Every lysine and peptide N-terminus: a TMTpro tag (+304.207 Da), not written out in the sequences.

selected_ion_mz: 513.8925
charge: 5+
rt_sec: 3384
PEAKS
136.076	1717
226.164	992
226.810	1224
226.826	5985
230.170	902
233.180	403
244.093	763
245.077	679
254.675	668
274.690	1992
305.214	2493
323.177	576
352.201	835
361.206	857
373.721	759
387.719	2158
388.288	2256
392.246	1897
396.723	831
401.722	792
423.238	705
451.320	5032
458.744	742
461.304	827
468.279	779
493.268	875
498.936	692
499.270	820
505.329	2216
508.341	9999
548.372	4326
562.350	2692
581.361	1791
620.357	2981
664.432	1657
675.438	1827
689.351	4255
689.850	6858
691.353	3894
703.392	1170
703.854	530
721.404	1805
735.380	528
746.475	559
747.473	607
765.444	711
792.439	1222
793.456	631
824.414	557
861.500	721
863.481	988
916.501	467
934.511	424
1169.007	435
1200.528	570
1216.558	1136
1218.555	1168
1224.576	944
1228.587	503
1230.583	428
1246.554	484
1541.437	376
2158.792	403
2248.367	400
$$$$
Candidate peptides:
1) SIDTAAAYKNEEGVGK, 0.99
Mods: only the fixed ones
Formula: C94[13C]21H188N22[15N]6O36
Explained intensity: 37%
Cleavages seen: 11 of 15
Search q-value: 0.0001
Precursor neutral mass: 2564.426 Da
Assignments: 508.341 = y2; 451.320 = y1; 620.357 = b3; 305.214 = cleaved tag; 505.329 = b2; 392.246 = b1; 721.404 = b4; 136.076 = immonium Y; 664.432 = y4; 792.439 = b5; 703.392 = b4-H2O; 226.164 = y1(2+); 863.481 = b6; 765.444 = b9(2+); 254.675 = y2(2+); 916.501 = b7-H2O; 934.511 = b7
Probable co-eluting peptide: VTGLADEPK (3+, m/z 513.31): 548.372 = y2; 562.350 = b3; 675.438 = b4; 746.475 = b5; 861.500 = b6

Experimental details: Cleavage enzyme: trypsin. The data come from Orbitrap Fusion Lumos.